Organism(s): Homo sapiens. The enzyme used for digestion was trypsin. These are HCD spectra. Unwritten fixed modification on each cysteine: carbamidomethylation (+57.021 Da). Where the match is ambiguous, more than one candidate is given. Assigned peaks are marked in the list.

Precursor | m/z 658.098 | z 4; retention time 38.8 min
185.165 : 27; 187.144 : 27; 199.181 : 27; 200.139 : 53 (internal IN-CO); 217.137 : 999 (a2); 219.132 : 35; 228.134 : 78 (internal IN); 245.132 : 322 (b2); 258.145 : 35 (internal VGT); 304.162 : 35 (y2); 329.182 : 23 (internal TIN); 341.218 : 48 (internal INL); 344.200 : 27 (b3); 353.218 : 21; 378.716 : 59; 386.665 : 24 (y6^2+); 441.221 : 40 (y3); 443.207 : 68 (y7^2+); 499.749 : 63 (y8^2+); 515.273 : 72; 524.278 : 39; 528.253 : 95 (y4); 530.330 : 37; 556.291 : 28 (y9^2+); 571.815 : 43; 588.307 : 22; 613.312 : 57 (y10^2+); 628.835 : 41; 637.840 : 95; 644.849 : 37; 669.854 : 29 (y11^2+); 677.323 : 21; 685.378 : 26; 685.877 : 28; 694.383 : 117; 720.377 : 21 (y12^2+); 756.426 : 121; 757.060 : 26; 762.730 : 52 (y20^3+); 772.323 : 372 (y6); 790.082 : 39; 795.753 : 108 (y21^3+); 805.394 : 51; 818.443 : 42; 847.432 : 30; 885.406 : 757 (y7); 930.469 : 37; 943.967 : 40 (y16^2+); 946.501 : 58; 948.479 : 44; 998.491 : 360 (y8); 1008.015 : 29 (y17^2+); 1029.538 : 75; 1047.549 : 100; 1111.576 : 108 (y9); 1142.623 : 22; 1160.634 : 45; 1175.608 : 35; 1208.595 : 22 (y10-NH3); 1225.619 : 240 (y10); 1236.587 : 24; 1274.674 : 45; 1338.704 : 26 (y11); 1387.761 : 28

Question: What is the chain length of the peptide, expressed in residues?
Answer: The peptide has 23 residues.

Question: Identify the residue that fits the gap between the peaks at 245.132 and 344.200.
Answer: Gap: 99.068 | Match: valine (V) | Residue mass: 99.068

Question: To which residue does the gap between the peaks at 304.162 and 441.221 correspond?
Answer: Taking the difference yields 137.059, in agreement with histidine (H), residue mass 137.059.

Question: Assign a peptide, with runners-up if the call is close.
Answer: {"MIVGTLKGFDQTINLILDESHER": "almost certain"}

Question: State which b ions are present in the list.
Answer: b2 and b3.

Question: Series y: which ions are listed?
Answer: y2, y3, y4, y6, y7, y8, y9, y10, y11, y12, y16, y17, y20 and y21.

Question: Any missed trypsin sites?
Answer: Uncut after K7; total 1.